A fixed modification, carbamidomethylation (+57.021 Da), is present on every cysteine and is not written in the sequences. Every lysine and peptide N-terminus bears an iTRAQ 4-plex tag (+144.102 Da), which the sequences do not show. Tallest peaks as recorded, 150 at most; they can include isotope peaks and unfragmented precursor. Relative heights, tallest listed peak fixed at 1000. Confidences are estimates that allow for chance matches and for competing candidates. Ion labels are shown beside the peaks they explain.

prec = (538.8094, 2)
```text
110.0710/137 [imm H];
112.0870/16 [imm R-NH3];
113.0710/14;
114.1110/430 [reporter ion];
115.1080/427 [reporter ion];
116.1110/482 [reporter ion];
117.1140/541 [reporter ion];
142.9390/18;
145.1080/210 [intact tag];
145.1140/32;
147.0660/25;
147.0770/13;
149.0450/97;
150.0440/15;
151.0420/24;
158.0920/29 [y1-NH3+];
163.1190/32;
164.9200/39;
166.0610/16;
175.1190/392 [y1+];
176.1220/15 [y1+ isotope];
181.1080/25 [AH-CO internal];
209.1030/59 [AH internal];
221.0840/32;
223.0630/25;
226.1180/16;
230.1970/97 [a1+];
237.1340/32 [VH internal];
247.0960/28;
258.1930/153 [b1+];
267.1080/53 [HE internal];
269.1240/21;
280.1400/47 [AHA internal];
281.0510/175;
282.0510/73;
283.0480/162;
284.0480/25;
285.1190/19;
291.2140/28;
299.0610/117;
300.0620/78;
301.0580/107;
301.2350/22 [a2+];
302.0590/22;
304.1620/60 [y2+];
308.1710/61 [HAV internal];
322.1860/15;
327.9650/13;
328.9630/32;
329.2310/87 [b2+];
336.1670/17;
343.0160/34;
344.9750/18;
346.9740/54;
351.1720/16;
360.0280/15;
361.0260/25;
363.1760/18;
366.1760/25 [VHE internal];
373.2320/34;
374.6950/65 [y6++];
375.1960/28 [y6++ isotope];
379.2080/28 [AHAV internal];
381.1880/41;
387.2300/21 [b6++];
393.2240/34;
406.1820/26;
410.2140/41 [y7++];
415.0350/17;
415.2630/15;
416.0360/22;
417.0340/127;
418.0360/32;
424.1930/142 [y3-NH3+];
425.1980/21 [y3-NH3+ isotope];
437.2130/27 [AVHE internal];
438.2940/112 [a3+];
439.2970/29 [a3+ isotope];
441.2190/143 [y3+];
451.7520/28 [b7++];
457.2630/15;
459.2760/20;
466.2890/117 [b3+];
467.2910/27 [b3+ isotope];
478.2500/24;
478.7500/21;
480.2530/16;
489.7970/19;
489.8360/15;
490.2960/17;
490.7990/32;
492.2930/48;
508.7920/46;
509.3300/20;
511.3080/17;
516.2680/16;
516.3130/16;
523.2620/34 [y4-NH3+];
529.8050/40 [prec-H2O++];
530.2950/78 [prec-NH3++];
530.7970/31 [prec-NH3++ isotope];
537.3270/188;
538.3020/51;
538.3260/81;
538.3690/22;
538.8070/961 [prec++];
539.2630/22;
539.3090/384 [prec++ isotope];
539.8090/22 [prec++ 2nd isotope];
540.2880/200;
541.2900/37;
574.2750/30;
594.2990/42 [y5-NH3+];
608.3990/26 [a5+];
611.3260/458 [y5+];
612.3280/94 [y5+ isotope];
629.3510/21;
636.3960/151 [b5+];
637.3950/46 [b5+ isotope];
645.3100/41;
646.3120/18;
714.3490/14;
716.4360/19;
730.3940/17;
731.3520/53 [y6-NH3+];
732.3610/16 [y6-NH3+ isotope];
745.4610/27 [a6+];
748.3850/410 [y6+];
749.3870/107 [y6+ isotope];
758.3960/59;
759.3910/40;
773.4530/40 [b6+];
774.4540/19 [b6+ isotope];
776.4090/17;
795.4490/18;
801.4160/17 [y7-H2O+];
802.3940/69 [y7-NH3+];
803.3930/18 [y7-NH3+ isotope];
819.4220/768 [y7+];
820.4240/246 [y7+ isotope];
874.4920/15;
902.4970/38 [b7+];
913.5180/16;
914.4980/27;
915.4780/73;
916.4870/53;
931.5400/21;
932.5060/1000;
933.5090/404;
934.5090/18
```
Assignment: LAHAVHER - confident, 99%
Modifications: only the fixed ones
Elemental formula: C44[13C]3H77N16[15N]O12
Intensity explained: 64%
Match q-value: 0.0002
From protein: Acyl-coenzyme A thioesterase 1 (Acot1, O55137)
Residues: 120-127
Species: Mus musculus
Order not shown by the fragments: A4-V5

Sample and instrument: The sample derives from Mus musculus. Conditions of this sample: material: sperm; itraq mix: Cmtm4 knockout and wild type. Proteins were cut into peptides with trypsin. Spectrometer: Q Exactive.